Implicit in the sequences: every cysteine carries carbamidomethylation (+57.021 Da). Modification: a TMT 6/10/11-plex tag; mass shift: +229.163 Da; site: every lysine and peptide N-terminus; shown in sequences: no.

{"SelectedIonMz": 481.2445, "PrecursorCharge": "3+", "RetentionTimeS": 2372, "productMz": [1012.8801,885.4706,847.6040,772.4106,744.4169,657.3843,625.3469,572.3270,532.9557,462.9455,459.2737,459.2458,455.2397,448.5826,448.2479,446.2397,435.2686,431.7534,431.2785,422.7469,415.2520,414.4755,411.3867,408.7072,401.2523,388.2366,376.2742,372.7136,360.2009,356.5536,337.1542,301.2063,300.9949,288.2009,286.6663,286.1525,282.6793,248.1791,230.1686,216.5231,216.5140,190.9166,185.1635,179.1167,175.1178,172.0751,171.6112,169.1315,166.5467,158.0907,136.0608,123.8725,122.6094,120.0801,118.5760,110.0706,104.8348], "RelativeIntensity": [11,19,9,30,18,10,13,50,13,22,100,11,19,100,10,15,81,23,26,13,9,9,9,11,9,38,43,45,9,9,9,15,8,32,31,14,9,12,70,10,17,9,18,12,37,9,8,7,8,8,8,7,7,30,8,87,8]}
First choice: ASAPS(+79.97)FHFIR - secure
Mods: phosphorylation on S5 | Mass error: -0.1 ppm | Bonds covered: 8 of 9 | Protein: Stage IV sporulation protein A (CA_C1713, Q97ID5) | Organism: Clostridium acetobutylicum | Neutral mass: 1440.712 Da
Peak annotations:
110.0706: immonium H
120.0801: immonium F
158.0907: y1-NH3+
175.1178: y1+
230.1686: intact tag
286.6663: y4++
288.2009: y2+
301.2063: b1+
360.2009: y5++
388.2366: b2+
431.2785: a3+
435.2686: y3+
448.5826: precursor-H3PO4+++
455.2397: b7-H3PO4++
459.2737: b3+
572.3270: y4+
625.3469: b5-H3PO4+
772.4106: b6-H3PO4+
885.4706: y7-H3PO4+

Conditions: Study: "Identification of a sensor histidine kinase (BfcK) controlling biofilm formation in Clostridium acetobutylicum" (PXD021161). Species of origin: Clostridium acetobutylicum. Conditions of this sample: medium: P2 fermentation medium. Digested with trypsin. Acquisition: HCD on Q Exactive.